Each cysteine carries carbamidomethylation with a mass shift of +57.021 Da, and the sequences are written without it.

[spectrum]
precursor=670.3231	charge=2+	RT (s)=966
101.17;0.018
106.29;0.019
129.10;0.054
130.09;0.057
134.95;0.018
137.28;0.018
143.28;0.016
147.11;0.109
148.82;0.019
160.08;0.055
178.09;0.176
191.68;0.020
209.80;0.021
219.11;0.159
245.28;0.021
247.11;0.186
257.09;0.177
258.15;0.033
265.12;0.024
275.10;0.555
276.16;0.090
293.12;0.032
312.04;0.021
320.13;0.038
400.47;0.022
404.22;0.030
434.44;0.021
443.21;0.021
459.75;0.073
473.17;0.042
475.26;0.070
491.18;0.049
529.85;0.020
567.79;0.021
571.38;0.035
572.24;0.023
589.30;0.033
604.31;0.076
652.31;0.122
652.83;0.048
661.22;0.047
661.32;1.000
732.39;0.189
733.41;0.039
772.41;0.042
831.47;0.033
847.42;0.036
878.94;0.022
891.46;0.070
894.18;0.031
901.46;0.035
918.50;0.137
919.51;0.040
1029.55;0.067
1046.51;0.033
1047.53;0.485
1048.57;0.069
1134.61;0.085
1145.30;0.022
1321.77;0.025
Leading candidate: [Acetyl]-YSESVKEAQEK - almost certain, 99%
Mods: acetylation on the N-terminus; Error: +1.0 ppm; Explained intensity: 65%; Bond coverage: 10 of 10; Species: Homo sapiens; Precursor neutral mass: 1338.632 Da
Annotated peaks:
m/z 147.11: y1
m/z 276.16: y2
m/z 404.22: y3
m/z 475.26: y4
m/z 604.31: y5
m/z 732.39: y6
m/z 831.47: y7
m/z 918.50: y8
m/z 459.75: y8++
m/z 1047.53: y9
m/z 567.79: y10++
m/z 293.12: b2
m/z 129.10: y1-H2O
m/z 130.09: y1-NH3
m/z 258.15: y2-H2O
m/z 901.46: y8-NH3
m/z 275.10: b2-H2O
m/z 491.18: b4-H2O
m/z 178.09: a1
m/z 265.12: a2
m/z 661.32: prec-H2O++

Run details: Species sampled: Homo sapiens. The protease used was trypsin. Fragmentation was done with HCD.